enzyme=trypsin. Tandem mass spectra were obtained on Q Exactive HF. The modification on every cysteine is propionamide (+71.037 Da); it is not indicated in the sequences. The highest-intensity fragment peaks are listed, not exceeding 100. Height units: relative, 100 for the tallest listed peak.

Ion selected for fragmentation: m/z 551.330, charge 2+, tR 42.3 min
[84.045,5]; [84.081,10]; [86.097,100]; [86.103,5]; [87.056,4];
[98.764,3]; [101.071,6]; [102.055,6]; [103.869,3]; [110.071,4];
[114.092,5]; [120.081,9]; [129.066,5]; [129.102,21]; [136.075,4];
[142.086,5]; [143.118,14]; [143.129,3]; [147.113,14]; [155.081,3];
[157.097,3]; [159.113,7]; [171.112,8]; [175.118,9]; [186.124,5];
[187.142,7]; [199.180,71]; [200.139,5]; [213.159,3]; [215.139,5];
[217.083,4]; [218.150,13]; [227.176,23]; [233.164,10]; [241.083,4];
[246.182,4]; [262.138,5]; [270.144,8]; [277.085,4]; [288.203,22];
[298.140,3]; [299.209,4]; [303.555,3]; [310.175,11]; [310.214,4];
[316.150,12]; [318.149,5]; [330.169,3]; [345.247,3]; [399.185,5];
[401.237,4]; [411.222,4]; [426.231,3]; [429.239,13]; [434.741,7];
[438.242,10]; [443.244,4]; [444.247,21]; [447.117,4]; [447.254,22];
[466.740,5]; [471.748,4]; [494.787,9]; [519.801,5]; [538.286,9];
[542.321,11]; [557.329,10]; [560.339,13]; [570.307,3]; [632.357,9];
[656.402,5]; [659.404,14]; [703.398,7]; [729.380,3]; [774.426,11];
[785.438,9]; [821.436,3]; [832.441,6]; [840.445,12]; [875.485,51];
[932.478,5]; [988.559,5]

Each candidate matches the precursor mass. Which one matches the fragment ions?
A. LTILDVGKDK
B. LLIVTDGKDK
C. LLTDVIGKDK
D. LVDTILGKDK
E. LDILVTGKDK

Candidate C. Count of matched b and y ions: 7 for A, 8 for B, 13 for C, 9 for D and 5 for E.

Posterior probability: 0.99
What each peak is: 84.08: K-NH3 immonium; 86.10: L/I immonium; 129.10: y1-H2O; 147.11: y1; 186.12: internal GK; 187.14: internal LT-CO; 199.18: a2; 213.16: internal VI; 215.14: internal LT; 217.08: internal TD; 227.18: b2; 262.14: y2; 298.14: internal TDV-H2O; 299.21: internal IGK; 310.21: b3-H2O; 316.15: internal TDV; 429.24: y4-H2O; 438.24: y8²⁺; 443.24: b4; 447.25: y4; 494.79: y9²⁺; 542.32: b5; 560.34: y5; 659.40: y6; 774.43: y7; 875.49: y8; 988.56: y9
Apparently also in the isolation window: GLM(+15.99)EVLPEAK/2 at m/z 551.79, with 171.11: b2; 218.15: y2; 318.15: b3; 444.25: y4; 557.33: y5; 785.44: y7; 932.48: y8